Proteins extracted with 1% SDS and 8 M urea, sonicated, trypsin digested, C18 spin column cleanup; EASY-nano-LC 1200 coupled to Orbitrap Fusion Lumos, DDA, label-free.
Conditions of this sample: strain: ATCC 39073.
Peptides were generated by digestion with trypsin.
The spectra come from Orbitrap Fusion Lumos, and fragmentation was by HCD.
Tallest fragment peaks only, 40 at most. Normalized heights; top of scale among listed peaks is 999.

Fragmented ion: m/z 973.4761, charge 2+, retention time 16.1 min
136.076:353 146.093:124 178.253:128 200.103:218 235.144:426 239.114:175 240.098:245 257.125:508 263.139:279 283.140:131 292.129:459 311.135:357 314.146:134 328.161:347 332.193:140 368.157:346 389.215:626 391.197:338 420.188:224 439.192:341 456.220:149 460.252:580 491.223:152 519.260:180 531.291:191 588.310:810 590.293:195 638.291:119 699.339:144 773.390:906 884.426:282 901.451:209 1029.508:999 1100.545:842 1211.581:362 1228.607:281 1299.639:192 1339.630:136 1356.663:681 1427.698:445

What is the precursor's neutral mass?
1944.938 Da, obtained as 2 × (m/z − 1.00728).

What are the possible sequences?
VYQQAGAQAGAQGQGAAGGQK
Match confidence: 99%

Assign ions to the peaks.
136.076: immonium Y, 200.103: int(QA), 235.144: a2, 257.125: int(QQ), 263.139: b2, 292.129: int(YQ), 314.146: int(QGQ), 328.161: int(QQA), 332.193: y3, 389.215: y4, 391.197: b3, 420.188: int(YQQ), 460.252: y5, 491.223: int(YQQA), 519.260: b4, 531.291: y6, 588.310: y7, 590.293: b5, 699.339: y8-NH3, 773.390: y9, 884.426: y10-NH3, 901.451: y10, 1029.508: y12, 1100.545: y13, 1211.581: y14-NH3, 1228.607: y14, 1299.639: y15, 1339.630: y16-NH3, 1356.663: y16, 1427.698: y17

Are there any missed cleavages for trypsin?
Zero.